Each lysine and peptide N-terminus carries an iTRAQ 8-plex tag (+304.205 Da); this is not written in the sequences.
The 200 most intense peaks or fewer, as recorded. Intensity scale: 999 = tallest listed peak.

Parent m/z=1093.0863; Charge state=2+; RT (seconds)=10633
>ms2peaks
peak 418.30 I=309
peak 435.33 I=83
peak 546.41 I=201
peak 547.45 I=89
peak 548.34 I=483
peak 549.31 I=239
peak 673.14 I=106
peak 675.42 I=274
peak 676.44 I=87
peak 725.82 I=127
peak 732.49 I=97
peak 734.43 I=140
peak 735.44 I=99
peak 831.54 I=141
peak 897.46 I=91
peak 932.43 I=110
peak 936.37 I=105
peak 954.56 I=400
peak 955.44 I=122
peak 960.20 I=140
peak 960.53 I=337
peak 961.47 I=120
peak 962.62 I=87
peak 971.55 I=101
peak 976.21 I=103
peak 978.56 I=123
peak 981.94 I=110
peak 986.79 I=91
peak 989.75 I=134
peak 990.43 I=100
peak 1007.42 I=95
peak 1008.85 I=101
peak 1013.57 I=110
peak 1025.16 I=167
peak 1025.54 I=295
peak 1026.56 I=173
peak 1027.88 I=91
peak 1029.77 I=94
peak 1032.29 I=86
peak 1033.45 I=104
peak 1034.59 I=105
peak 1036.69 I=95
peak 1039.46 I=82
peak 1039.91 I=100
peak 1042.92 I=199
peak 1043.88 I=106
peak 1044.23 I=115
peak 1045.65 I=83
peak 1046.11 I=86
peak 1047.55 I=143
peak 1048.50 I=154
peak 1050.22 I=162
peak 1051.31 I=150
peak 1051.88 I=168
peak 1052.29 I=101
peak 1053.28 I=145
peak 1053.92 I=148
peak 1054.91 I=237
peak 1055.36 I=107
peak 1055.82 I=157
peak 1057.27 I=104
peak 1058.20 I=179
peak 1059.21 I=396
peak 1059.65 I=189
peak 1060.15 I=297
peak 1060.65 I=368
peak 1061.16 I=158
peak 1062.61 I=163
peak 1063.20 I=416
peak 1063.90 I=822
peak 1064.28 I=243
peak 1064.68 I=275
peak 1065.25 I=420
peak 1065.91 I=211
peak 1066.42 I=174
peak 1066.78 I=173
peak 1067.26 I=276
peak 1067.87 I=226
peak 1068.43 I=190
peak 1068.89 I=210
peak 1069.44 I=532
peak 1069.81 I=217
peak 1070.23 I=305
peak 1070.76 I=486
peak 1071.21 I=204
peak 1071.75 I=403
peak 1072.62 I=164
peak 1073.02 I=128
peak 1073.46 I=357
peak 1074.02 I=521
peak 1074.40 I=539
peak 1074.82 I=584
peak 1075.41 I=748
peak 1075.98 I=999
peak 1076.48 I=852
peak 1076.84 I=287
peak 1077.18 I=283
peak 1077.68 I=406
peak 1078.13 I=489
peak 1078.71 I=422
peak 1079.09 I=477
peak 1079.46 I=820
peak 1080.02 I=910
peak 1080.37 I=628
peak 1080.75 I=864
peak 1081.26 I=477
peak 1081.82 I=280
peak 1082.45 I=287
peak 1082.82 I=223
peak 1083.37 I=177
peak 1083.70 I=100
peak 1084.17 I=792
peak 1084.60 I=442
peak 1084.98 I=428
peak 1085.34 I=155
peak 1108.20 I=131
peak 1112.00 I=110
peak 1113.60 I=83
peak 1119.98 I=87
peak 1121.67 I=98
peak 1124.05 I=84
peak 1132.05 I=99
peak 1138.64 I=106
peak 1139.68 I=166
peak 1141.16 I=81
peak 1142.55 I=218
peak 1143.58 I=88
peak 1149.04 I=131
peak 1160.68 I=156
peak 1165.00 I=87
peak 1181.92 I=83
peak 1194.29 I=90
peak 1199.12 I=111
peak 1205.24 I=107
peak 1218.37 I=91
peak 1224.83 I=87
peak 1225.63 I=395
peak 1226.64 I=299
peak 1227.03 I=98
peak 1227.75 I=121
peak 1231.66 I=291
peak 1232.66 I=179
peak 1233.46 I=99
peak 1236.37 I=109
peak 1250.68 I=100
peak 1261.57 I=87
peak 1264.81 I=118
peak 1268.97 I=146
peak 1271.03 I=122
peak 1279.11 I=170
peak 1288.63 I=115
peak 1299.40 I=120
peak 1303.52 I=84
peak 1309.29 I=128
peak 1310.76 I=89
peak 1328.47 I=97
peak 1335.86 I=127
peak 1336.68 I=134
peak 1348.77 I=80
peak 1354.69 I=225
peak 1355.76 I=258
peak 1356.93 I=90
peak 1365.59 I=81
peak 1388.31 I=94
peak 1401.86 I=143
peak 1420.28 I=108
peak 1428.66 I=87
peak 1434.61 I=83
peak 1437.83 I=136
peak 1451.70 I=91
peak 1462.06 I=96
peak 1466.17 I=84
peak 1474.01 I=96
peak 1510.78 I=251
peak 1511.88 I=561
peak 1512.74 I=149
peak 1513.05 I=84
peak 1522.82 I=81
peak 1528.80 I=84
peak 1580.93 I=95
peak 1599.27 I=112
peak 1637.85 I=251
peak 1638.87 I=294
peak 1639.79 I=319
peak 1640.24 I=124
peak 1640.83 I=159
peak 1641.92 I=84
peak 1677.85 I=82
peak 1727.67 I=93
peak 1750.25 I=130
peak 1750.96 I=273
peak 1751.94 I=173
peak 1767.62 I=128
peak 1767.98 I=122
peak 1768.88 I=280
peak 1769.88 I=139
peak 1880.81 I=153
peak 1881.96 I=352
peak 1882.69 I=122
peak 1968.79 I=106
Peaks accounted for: {"435.33": "y3+ +FLR", "548.34": "y4+ +I", "734.43": "y6+ +AD", "897.46": "y7+ +Y", "954.56": "y8+ +G", "1025.54": "y9+ +A", "1138.64": "y10+ +L", "1225.63": "y11+ +S", "1354.69": "y12+ +E", "1510.78": "y14+ +GV", "1639.79": "y15+ +E", "1767.98": "y16+ +Q", "418.30": "b1+ +I", "546.41": "b2+ +Q", "675.42": "b3+ +E", "732.49": "b4+ +G", "831.54": "b5+ +V", "960.53": "b6+ +E", "1047.55": "b7+ +S", "1160.68": "b8+ +L", "1231.66": "b9+ +A", "1288.63": "b10+ +G", "1451.70": "b11+ +Y", "1522.82": "b12+ +A", "1637.85": "b13+ +D", "1750.96": "b14+ +I", "1142.55": "b8-H2O+", "1084.17": "prec-H2O++", "547.45": "b2+ isotope", "676.44": "b3+ isotope", "955.44": "y8+ isotope", "961.47": "b6+ isotope", "1026.56": "y9+ isotope", "1226.64": "y11+ isotope", "1232.66": "b9+ isotope", "1638.87": "b13+ isotope", "1751.94": "b14+ isotope"}
Peptide: IQEGVESLAGYADIFLR (confident)
Mods: only the fixed ones; Chemical formula: C92[13C]7H157N24[15N]O30; Monoisotopic mass: 2184.1733 Da; Error: -7.0 ppm; Backbone bonds with an ion: 14 of 16; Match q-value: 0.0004; Source protein: Propionyl-CoA carboxylase beta chain, mitochondrial (PCCB, P05166); Organism: Homo sapiens

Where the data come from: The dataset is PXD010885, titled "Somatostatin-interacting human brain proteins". Organism of origin: Homo sapiens. Recorded for this sample: material: brain frontal lobe extract; clinical group: non-dementia postmortem; extract: streptavidin affinity capture eluate with biotinylated somatostatin peptide baits; mixed baits: SST28, SST14, SST14Δ7–10 control. Protease used: trypsin. Instrument: Orbitrap Fusion ETD (fragmentation by CID). The fragment scans are low resolution (about ±0.5 m/z).